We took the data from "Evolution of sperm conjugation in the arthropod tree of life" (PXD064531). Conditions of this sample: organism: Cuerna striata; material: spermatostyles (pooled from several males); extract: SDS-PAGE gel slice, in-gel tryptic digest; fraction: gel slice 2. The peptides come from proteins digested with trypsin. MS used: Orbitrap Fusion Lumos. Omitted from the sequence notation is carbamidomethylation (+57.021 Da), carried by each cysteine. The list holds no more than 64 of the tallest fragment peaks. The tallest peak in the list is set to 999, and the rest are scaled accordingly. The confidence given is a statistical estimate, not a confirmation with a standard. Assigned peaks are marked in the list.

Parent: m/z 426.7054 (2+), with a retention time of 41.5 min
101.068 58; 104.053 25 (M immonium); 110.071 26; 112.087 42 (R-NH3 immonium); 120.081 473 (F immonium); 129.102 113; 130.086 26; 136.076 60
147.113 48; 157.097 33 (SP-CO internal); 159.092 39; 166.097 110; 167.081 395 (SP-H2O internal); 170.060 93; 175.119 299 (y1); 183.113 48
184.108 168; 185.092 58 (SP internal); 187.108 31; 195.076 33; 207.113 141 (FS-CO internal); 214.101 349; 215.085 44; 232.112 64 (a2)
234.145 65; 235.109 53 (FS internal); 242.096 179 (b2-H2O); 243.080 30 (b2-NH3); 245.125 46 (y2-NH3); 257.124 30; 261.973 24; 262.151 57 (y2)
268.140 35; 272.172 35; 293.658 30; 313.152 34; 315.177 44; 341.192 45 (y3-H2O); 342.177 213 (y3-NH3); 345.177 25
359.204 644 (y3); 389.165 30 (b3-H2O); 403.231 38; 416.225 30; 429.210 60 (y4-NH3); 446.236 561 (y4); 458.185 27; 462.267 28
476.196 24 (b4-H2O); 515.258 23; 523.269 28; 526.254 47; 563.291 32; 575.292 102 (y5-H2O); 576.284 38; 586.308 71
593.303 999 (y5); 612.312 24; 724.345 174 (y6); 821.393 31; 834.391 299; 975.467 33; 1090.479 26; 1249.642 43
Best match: QMFSPSR (confidence 0.99)
Chemical formula: C36H57N11O11S | Error: +0.3 ppm | Share of listed intensity explained: 67% | Backbone bonds with an ion: 6 of 6 | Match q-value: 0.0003 | Observed mass: 851.396 Da